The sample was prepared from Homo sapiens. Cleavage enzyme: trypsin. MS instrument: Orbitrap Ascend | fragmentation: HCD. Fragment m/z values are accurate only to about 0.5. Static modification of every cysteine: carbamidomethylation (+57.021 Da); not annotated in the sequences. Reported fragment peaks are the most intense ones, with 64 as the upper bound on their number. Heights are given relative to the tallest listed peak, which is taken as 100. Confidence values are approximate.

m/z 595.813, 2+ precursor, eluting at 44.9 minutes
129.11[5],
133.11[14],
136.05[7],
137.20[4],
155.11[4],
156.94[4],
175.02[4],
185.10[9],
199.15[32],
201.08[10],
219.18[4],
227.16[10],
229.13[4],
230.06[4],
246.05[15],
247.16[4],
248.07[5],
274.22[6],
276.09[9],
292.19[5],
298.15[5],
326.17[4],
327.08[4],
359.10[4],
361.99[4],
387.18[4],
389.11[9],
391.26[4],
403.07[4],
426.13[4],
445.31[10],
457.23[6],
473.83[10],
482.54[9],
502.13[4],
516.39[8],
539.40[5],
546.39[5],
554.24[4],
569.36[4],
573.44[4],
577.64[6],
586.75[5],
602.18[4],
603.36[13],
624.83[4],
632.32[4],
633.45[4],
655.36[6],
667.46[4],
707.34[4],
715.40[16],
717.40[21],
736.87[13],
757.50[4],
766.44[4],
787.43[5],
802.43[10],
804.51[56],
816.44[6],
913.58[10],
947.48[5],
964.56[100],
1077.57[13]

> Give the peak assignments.
964.56 -> y8+; 804.51 -> y7+; 199.15 -> a2+; 717.40 -> y6+; 603.36 -> y5+; 1077.57 -> y9+; 445.31 -> y3+; 473.83 -> y8-H2O++; 227.16 -> b2+; 185.10 -> y1+; 516.39 -> y4+; 787.43 -> y7-NH3+; 947.48 -> y8-NH3+; 539.40 -> y9++; 298.15 -> y2+; 387.18 -> b3+

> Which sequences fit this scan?
LLCSNSAFLR[Label:13C(6)15N(4)]
Conf.: 99%

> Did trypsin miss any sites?
It has none.

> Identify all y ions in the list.
y1, y2, y3, y4, y5, y6, y7, y8 and y9.